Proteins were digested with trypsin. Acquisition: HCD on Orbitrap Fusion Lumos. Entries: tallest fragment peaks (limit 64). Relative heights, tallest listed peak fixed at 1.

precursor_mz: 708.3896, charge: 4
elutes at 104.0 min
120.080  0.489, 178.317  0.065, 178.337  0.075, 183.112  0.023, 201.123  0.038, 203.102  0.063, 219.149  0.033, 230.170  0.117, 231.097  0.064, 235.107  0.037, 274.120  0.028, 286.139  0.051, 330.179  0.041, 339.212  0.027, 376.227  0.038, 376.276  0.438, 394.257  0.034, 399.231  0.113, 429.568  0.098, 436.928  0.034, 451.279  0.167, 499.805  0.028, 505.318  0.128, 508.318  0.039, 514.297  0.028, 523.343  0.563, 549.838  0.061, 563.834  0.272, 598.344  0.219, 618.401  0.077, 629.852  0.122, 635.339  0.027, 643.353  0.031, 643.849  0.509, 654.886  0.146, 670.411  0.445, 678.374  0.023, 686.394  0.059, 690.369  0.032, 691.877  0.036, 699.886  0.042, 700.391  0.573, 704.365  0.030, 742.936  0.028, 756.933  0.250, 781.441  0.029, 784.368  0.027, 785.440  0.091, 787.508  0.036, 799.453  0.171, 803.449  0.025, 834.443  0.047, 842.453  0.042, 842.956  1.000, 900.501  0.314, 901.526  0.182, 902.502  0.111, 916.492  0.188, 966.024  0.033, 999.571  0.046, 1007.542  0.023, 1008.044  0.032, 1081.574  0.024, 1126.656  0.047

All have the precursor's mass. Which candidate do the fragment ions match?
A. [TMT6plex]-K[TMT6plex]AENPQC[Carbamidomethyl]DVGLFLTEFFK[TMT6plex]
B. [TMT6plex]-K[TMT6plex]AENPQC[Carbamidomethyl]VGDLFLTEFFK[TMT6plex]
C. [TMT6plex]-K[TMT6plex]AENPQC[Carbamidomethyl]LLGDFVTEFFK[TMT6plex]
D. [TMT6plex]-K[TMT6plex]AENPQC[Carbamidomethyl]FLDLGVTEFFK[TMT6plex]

C; [TMT6plex]-K[TMT6plex]AENPQC[Carbamidomethyl]LLGDFVTEFFK[TMT6plex].

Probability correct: 99%
Matched peaks: 842.96 b(11) 2+, 700.39 b(8) 2+, 523.34 y(2), 643.85 b(7) 2+, 120.08 F immonium, 670.41 y(3), 376.28 y(1), 900.50 y(5), 563.83 b(6) 2+, 756.93 b(9) 2+, 916.49 b(12) 2+, 799.45 y(4), 451.28 b(4) 2+, 230.17 cleaved tag, 785.44 b(10) 2+, 231.10 int TE, 203.10 int TE-CO, 286.14 int LGD, 834.44 b(11)-NH3 2+, 1126.66 b(6), 999.57 y(6), 201.12 int VT, 691.88 b(8)-NH3 2+, 787.51 b(3), 394.26 b(3) 2+, 966.02 b(13) 2+, 1008.04 b(14)-NH3 2+, 781.44 y(4)-H2O, 499.81 b(5) 2+, 274.12 int C[Carbamidomethyl]L, 635.34 b(7)-NH3 2+, 183.11 int VT-H2O, 1007.54 b(14)-H2O 2+